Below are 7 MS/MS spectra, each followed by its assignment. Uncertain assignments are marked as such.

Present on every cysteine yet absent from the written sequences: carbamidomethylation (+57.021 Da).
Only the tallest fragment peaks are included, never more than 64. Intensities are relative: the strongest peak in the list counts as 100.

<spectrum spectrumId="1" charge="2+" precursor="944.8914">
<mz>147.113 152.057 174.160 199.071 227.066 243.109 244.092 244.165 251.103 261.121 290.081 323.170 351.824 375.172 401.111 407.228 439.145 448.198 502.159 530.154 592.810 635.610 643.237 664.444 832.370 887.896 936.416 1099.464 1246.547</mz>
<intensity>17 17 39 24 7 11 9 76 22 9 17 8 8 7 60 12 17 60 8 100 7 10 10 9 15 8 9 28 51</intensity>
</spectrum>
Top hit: [-17.0265]-QECELFTCSDQTYPK, probability 0.99
Calculated monoisotopic mass: 1887.7655 Da; Matched intensity: 59%; Taxon: Caenorhabditis elegans; Order not fixed by the main ion series: Q1-C3, T7-T12
Marked peaks: y1 147.113; internal-DQ 244.092; y2 244.165; internal-YP 261.121; internal-EC 290.081; b3 401.111; y3 407.228; a4 502.159; b4 530.154; b5 643.237; y9 1099.464; y10 1246.547

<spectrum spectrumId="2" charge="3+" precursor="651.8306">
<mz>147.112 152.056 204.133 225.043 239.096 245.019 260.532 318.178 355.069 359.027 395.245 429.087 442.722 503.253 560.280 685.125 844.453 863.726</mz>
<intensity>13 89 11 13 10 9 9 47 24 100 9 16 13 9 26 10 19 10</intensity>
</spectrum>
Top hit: unidentified

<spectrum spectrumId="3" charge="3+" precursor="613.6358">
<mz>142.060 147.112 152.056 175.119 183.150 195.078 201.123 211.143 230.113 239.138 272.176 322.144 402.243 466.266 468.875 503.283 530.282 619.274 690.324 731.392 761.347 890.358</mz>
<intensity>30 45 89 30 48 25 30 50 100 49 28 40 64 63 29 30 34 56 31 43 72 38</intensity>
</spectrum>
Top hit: not identified

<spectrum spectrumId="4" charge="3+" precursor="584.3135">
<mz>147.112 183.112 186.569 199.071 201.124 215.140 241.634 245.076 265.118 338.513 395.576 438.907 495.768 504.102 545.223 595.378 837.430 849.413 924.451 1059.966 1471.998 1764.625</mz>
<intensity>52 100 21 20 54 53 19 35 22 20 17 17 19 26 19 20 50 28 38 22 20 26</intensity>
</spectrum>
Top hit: no confident match

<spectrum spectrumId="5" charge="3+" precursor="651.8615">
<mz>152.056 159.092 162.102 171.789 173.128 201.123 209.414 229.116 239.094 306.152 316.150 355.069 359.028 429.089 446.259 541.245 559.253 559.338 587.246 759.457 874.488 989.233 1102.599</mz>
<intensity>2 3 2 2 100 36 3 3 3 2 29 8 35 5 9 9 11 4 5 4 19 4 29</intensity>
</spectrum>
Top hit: unassigned

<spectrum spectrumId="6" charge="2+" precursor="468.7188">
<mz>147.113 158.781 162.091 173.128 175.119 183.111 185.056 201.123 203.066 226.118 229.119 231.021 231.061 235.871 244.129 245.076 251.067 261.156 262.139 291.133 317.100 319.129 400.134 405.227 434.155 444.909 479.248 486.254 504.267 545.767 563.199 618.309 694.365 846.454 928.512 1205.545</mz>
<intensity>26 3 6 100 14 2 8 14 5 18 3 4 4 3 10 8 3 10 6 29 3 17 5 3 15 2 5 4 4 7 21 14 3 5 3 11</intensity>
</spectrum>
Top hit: none found

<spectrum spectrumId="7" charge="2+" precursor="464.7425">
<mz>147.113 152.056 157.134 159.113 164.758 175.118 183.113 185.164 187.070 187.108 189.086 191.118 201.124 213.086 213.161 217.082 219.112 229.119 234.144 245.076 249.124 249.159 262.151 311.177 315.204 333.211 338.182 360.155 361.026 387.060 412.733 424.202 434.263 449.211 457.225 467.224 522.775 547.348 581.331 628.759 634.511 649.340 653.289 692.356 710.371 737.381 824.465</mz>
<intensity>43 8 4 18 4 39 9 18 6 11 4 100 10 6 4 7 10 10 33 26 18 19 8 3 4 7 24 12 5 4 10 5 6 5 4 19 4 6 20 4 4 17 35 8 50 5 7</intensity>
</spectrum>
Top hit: AFETFVSK, probability 0.90
Calculated monoisotopic mass: 927.4702 Da; Matched intensity: 47%; Taxon: Caenorhabditis elegans; Order not fixed by the main ion series: A1-F2, T4-F5
Marked peaks: y1 147.113; internal-VS-CO 159.113; internal-VS 187.108; a2 191.118; b2 219.112; y2 234.144; internal-TF 249.124; y3-H2O 315.204; y3 333.211; y5 581.331; y6-H2O 692.356; y6 710.371

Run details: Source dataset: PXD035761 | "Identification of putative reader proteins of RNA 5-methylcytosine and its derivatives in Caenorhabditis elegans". The specimen is from Caenorhabditis elegans. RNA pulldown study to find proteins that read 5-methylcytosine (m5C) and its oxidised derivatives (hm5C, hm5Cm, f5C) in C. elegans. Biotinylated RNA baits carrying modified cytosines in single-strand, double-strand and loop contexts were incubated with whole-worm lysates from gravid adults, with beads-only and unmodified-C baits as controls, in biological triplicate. The protein sample was treated with trypsin for digestion. These spectra were measured on Q Exactive. Fragments with a clear isotope pattern were recalculated as singly charged ions.